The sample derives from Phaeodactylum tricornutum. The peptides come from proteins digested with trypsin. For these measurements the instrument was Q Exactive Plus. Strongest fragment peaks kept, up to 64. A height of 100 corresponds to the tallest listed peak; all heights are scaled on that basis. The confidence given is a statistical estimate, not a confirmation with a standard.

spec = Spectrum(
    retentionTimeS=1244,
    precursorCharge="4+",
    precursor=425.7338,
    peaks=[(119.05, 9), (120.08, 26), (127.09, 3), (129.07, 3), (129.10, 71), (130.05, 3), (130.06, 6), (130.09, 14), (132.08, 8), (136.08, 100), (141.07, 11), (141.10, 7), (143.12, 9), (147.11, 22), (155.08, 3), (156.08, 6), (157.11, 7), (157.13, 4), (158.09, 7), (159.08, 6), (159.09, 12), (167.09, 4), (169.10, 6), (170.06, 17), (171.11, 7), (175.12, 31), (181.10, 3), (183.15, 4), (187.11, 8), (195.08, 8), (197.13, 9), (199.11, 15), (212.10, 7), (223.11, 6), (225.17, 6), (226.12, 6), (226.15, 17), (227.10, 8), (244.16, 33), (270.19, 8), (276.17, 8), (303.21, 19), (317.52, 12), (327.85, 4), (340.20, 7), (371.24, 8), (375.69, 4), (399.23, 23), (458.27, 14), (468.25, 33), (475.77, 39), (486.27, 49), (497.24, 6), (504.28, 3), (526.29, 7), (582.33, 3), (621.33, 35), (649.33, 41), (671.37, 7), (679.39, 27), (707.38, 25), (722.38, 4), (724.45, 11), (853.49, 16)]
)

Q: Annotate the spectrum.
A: 147.11 = y_1 +K | 244.16 = y_2 +P | 724.45 = y_6 | 853.49 = y_7 +E | 475.77 = y_8^2 +P | 317.52 = y_8^3 | 526.29 = y_9^2 +T | 270.19 = b_2 +RL | 399.23 = b_3 +E | 486.27 = b_4 +S | 649.33 = b_5 +Y | 375.69 = b_6^2 +T | 129.10 = y_1-H2O | 130.09 = y_1-NH3 | 226.15 = y_2-H2O | 127.09 = b_2-NH3^2 | 468.25 = b_4-H2O | 371.24 = a_3 | 458.27 = a_4 | 621.33 = a_5 | 171.11 = int(TP-CO) | 181.10 = int(TP-H2O) | 199.11 = int(TP) | 227.10 = int(PE) | 497.24 = int(PENR) | 707.38 = int(PENRPL) | 136.08 = imm. Y

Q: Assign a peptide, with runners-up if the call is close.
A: RLESYTPENRPLPK
How sure: 0.99

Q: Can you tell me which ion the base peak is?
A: Ion imm. Y is the peak at m/z 136.08: the immonium ion of tyrosine.

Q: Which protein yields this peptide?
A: phosphoserine transaminase (PTTT1_LOCUS269, A0A8J9WZU8), residues 208 to 221.

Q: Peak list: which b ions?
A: b2, b3, b4, b5 and b6.